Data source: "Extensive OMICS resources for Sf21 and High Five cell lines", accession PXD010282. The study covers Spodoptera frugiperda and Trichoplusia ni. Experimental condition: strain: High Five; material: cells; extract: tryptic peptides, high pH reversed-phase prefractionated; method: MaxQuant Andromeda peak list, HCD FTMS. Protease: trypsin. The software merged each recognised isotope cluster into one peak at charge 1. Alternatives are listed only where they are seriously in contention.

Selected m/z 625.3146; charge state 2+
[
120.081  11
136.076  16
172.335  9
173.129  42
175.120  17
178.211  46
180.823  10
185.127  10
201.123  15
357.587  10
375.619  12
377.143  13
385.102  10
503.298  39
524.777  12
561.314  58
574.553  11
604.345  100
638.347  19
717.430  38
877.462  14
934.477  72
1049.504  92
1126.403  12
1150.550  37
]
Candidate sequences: {"VTDGC(cam)ITGLTGR": "confident, 99%"}
PTMs: carbamidomethylation on C5; Chemical formula: C50H88N16O19S; Calculated monoisotopic mass: 1248.6132 Da; Precursor mass error: +1.1 ppm; Protein: Tripeptidyl-peptidase 2 (LOC113501996, A0A7E5WG84); Taxon: Trichoplusia ni; Order not fixed by the main ion series: G8-G11
Fragment assignments:
| m/z | ion |
|---|---|
| 173.129 | a_2 |
| 175.120 | y_1 |
| 201.123 | b_2 |
| 503.298 | y_5 |
| 604.345 | y_6 |
| 717.430 | y_7 |
| 877.462 | y_8 |
| 934.477 | y_9 |
| 1049.504 | y_10 |
| 1150.550 | y_11 |